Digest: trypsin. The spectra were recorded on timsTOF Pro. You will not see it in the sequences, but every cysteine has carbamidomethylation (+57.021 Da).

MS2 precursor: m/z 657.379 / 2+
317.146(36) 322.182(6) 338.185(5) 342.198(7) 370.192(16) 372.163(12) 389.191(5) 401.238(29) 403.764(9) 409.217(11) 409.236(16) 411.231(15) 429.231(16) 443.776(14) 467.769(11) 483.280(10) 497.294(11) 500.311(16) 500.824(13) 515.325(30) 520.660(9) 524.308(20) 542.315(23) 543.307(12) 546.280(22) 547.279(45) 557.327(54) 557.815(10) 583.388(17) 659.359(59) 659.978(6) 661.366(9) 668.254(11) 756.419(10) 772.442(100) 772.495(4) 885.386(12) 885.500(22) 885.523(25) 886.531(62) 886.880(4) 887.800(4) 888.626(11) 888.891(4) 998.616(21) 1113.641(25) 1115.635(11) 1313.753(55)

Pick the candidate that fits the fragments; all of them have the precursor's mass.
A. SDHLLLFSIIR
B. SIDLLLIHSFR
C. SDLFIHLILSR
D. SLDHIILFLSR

Candidate B. Count the b and y ions that match: 0 for A, 11 for B, 1 for C and 3 for D.

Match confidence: 0.99
Annotated peaks:
772.442 → y6+
659.359 → y5+
1313.753 → precursor+
557.327 → y9++
401.238 → a4+
1113.641 → y9+
885.523 → y7+
542.315 → b5+
546.280 → y4+
998.616 → y8+
524.308 → b5-H2O+
429.231 → b4+
372.163 → internal HSF
409.217 → y3+
342.198 → internal IDL
322.182 → y2+